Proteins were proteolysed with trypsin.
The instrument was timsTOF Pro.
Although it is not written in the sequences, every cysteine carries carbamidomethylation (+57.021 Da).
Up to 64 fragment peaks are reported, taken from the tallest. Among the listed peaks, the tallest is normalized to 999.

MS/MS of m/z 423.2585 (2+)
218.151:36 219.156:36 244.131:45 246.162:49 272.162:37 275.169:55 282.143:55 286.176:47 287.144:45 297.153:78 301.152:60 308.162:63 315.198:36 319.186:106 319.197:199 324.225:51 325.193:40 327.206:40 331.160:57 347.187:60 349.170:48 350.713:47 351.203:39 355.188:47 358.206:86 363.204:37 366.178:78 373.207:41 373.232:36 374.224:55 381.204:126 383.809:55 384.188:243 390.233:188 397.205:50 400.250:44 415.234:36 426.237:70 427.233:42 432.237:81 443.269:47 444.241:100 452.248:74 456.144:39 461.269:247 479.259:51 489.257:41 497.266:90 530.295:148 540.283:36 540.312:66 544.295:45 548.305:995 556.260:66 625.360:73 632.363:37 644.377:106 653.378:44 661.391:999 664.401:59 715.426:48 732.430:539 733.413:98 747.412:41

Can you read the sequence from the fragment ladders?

Charge 2+ and m/z 423.2585 put the neutral mass of the precursor at 844.502 Da.

y series read C-terminus first; origin at water plus a proton (19.018):
y2 218.151: +199.133 = maybe A + K; order not shown
y3 319.197: +101.046 = T
y4 390.233: +71.036 = A
y5 461.269: +71.036 = A
y6 548.305: +87.036 = S
y7 661.391: +113.086 = L/I
y8 732.430: +71.039 = A
Intact peptide (MH+) less the final y ion: 113.08 = L/I

These steps get as far as LALSAAT<gap 199.133>, leaving the gaps open. I and L are not distinguished.

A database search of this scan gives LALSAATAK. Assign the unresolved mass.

199.133: AK, 199.132 by calculation
The peptide's calculated mass is 844.502 Da.

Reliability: secure, 99%
Assigned peaks: y2 218.15, y3 319.20, y4 390.23, y5 461.27, y6 548.31, y7 661.39, y8 732.43, y4-NH3 373.21, y5-H2O 443.27, y5-NH3 444.24, y6-H2O 530.30, y8-NH3²⁺ 358.21, int AAT 244.13, int ALS 272.16, int SAAT 331.16